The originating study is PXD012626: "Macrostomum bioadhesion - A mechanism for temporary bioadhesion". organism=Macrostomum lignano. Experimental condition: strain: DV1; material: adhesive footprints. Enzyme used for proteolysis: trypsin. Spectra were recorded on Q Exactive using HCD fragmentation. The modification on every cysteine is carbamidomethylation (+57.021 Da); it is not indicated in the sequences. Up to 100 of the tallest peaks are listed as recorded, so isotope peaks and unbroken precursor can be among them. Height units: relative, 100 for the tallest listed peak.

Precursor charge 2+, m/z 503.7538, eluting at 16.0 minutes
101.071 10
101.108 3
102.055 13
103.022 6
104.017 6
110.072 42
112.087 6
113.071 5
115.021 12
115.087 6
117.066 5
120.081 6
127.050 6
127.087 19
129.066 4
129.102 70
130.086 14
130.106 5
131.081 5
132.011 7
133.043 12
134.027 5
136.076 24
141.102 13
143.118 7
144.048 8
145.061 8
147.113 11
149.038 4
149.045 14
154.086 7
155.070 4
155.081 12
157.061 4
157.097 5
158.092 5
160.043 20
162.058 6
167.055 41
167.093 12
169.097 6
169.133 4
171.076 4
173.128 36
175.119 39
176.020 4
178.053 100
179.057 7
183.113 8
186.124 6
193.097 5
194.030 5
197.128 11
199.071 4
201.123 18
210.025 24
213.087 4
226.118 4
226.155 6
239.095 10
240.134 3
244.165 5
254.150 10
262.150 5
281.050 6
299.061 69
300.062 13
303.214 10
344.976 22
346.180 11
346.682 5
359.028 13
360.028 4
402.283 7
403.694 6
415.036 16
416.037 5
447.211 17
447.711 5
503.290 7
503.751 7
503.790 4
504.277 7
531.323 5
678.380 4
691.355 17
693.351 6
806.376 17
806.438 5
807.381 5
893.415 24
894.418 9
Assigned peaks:
101.108 → K immonium
102.055 → E immonium
112.087 → R-NH3 immonium
133.043 → C(cam) immonium
158.092 → y1-NH3
173.128 → a2
175.119 → y1
183.113 → b2-H2O
201.123 → b2
303.214 → y2
346.180 → y5++
346.682 → y5++ isotope
402.283 → y3
403.694 → y6++
447.211 → y7++
447.711 → y7++ isotope
503.751 → prec++
531.323 → y4
691.355 → y5
806.376 → y6
807.381 → y6 isotope
893.415 → y7
894.418 → y7 isotope
Potential peptides:
  LSDCEVKR (firm)
Modifications: only the fixed ones | Monoisotopic mass: 1005.4913 Da | Share of listed intensity explained: 25% | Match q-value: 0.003 | Observed mass: 1005.493 Da | Residues whose order the peaks leave open: none